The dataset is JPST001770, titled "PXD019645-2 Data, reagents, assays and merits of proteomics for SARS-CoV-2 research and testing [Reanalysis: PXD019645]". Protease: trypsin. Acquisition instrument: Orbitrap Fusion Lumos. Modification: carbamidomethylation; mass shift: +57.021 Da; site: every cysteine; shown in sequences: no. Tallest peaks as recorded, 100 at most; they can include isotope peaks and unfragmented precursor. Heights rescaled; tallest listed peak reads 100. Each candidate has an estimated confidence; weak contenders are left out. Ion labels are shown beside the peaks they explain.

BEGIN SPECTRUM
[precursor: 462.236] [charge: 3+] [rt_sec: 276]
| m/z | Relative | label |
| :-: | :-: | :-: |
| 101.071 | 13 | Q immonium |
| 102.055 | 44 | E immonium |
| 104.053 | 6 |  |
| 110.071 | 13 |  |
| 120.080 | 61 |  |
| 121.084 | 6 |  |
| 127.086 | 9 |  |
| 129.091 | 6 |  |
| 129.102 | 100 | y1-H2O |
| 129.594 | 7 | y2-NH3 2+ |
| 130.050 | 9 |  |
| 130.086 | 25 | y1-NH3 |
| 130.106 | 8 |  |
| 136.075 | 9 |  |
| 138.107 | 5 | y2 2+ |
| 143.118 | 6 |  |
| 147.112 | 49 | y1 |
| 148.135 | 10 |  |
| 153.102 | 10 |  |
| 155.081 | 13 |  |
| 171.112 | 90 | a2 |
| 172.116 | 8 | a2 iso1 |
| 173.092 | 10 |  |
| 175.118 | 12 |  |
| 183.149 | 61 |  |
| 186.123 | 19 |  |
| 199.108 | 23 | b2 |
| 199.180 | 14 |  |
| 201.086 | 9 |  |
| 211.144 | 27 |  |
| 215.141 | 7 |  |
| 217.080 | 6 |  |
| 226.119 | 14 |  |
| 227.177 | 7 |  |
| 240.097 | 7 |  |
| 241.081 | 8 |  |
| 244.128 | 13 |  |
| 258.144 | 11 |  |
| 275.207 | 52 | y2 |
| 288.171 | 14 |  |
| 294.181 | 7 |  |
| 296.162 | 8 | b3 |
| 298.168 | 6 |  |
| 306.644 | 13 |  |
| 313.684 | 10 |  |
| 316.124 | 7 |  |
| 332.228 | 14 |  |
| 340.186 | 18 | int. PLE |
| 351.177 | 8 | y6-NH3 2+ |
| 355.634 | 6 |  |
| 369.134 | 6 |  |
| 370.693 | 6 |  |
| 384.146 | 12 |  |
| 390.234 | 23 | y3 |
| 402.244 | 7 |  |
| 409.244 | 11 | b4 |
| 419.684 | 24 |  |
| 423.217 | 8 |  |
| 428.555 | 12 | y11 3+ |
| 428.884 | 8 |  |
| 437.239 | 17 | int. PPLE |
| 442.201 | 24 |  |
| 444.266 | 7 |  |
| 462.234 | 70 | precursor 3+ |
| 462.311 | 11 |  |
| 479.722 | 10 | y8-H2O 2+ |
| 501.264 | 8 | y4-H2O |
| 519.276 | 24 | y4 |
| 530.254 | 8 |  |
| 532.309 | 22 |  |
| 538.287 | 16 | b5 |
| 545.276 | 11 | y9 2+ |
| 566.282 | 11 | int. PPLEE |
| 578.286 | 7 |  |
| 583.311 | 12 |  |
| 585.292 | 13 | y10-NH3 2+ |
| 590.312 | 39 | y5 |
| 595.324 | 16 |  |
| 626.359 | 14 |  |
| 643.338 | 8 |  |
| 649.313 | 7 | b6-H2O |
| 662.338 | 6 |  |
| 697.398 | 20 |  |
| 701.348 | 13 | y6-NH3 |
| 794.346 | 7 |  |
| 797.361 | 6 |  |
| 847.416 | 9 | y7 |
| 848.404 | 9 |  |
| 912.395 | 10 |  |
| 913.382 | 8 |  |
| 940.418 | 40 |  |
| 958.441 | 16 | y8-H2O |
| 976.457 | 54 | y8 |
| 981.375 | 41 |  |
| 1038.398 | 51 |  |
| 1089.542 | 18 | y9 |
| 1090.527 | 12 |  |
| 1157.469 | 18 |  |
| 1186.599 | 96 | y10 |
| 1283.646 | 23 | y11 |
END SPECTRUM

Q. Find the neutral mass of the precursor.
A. The calculation (m/z − 1.00728) × 3 returns 1383.686 Da.

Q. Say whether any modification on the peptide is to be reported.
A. None to report.

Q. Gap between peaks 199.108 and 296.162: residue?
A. The residue matching the gap of 97.054 is proline (P), residue mass 97.053.

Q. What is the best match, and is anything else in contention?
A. TPPLEEQAEDKK 99%